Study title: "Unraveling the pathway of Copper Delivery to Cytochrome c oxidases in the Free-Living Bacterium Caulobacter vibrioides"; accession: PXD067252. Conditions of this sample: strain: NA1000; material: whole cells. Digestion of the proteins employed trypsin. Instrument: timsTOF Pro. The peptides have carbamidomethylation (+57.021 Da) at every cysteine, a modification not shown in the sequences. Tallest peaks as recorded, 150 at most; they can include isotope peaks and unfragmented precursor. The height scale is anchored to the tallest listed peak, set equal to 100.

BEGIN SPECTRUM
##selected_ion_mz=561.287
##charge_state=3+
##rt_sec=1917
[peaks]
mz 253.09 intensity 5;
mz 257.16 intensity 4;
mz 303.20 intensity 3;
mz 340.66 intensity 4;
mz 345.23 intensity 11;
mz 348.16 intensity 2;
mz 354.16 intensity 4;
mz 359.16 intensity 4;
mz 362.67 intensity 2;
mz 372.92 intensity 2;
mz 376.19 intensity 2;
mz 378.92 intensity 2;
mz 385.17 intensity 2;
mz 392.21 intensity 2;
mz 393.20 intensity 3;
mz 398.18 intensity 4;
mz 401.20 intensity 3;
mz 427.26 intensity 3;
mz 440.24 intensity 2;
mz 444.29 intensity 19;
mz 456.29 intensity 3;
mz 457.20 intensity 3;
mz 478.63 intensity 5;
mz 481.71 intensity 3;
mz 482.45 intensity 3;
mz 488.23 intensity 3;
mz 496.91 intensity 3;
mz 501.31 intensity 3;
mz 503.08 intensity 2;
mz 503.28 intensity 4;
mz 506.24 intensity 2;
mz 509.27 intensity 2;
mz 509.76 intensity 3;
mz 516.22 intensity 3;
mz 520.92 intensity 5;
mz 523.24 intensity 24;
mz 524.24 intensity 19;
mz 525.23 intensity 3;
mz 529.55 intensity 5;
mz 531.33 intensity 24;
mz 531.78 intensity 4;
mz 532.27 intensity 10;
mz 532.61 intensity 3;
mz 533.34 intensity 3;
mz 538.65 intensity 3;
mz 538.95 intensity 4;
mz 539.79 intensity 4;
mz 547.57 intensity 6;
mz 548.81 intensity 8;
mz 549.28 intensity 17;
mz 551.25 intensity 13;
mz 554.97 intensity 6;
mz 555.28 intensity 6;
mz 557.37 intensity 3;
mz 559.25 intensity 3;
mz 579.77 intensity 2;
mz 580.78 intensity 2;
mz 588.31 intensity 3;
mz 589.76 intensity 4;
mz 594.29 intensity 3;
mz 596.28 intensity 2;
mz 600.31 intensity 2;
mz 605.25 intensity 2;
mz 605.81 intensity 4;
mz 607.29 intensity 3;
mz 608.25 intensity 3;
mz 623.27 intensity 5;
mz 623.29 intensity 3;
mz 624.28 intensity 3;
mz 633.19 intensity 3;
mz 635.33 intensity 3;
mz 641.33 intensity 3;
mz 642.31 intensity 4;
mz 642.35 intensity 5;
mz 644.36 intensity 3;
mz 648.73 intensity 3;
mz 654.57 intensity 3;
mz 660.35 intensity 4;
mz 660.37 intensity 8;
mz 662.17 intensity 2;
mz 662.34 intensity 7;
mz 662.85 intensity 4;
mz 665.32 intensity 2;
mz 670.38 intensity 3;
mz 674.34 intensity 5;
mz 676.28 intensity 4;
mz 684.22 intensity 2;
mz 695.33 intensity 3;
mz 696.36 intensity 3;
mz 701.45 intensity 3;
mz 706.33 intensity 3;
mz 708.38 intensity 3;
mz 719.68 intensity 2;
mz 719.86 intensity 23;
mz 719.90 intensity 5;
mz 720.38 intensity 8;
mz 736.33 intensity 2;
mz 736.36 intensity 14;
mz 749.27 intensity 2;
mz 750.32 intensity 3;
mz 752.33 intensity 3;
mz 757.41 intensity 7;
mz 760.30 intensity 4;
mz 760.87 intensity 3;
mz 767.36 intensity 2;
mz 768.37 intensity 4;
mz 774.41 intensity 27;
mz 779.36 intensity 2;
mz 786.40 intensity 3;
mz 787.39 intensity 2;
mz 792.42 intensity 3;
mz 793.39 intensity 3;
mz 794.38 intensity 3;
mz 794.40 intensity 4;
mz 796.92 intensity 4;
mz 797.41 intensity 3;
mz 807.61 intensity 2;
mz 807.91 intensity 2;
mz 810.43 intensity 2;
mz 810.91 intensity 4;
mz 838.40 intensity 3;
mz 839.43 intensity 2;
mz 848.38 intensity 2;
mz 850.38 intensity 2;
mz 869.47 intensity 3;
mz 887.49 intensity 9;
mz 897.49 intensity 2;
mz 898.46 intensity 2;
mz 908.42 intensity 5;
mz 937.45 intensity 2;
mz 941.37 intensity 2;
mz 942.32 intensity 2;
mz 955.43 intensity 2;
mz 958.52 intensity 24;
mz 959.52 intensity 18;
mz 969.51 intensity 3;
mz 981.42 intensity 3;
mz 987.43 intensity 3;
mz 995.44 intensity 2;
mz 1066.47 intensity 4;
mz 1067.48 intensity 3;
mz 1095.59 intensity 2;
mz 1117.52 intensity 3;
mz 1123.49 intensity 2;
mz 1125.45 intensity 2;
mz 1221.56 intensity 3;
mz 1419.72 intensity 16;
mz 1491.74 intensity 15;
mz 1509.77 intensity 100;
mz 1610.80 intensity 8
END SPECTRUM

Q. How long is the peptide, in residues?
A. Its length is 16 residues.

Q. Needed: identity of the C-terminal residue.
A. Arginine, i.e. R.

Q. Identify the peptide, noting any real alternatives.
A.
  ATADLN[Deamidated]HALNESVAVR [strong]

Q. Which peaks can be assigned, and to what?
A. y3 (345.23); y4 (444.29); y5 (531.33); y6 (660.37); y7 (774.41); y8 (887.49); y9 (958.52); y10 (1095.59); y11 2+ (605.81); y12 2+ (662.34); y13 2+ (719.86); y14 (1509.77); y15 (1610.80); b4 (359.16); b7 2+ (362.67); b8 2+ (398.18); y2-NH3 (257.16); y4-NH3 (427.26); y6-H2O (642.35); y8-H2O (869.47); y10-NH3 2+ (539.79); y14-H2O (1491.74); y15-H2O 2+ (796.92); y15-NH3 2+ (797.41); b7-H2O (706.33); b12-NH3 (1221.56); precursor-H2O 3+ (555.28); internal N[Deamidated]H (253.09); internal TADL (401.20); y9 iso1 (959.52)

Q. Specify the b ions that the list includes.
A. b4, b7 and b8.

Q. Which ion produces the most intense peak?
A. Assignment for m/z 1509.77: y14, i.e. the last 14 residues (ADLNHALNESVAVR), charge 1+.

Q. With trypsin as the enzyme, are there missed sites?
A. No, none.

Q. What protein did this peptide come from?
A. TonB-dependent receptor (CCNA_00028, A0A0H3C5S7), residues 204 to 219.